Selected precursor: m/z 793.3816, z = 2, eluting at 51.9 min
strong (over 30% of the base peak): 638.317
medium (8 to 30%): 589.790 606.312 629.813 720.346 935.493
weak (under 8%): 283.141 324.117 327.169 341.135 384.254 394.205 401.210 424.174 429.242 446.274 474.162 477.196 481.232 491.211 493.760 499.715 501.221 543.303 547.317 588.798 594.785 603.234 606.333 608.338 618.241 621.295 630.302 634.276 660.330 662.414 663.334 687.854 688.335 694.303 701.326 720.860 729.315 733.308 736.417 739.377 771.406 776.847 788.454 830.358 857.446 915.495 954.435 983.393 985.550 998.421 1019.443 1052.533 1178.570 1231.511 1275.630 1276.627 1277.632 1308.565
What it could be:
* FYPQDM(+15.99)QLTWLK	99%
Modified residues: oxidation on M6
Calculated mass: 1584.7647 Da
Intensity explained: 49%
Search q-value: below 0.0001
Ions assigned:
m/z 638.32: y(10)(2+)
m/z 935.49: y(7)
m/z 589.79: y(9)(2+)
m/z 629.81: y(10)-17(2+)
m/z 283.14: a(2)
m/z 547.32: y(4)
m/z 1178.57: y(9)
m/z 446.27: y(3)
m/z 429.24: y(3)-17
m/z 729.32: PQDM(+15.99)QL internal
m/z 1275.63: y(10)
m/z 1308.57: b(10)-18
m/z 788.45: y(6)

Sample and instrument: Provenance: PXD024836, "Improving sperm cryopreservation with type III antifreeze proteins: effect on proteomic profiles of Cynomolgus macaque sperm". Recorded for this sample: organism: Macaca fascicularis; material: sperm. Protease for the digest: trypsin. The data come from timsTOF Pro.